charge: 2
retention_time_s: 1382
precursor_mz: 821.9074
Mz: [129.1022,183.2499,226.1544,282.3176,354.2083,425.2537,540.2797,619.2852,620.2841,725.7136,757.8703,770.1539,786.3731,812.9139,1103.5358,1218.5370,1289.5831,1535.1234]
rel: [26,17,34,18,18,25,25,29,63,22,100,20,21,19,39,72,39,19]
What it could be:
1. AGPKADGEEDEVKAAR [probable]
Calculated monoisotopic mass: 1641.7958 Da; Precursor error: +2.7 ppm; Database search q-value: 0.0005; Protein match: Spliceosome associated factor 3, U4/U6 recycling protein (SART3, Q15020); Taxon: Homo sapiens; Measured neutral mass: 1641.800 Da; Order not fixed by the main ion series: P3-K4, G7-R16
Ions assigned:
226.1544  PK internal
354.2083  b(4)
425.2537  b(5)
540.2797  b(6)
757.8703  y(14)^2
786.3731  y(15)^2
812.9139  p-H2O^2
1103.5358  y(10)
1218.5370  y(11)
1289.5831  y(12)

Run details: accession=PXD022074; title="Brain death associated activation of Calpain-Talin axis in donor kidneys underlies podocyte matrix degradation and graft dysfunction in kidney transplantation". The sample derives from Homo sapiens. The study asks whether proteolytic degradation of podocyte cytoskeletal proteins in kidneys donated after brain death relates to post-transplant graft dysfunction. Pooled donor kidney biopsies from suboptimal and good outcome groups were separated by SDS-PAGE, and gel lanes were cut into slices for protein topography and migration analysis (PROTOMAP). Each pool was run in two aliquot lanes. Recorded for this sample: run type: fraction series; material: kidney cortex biopsy, pooled; fraction: gel slice 06. For digestion, trypsin was used. The instrument was Q Exactive HF.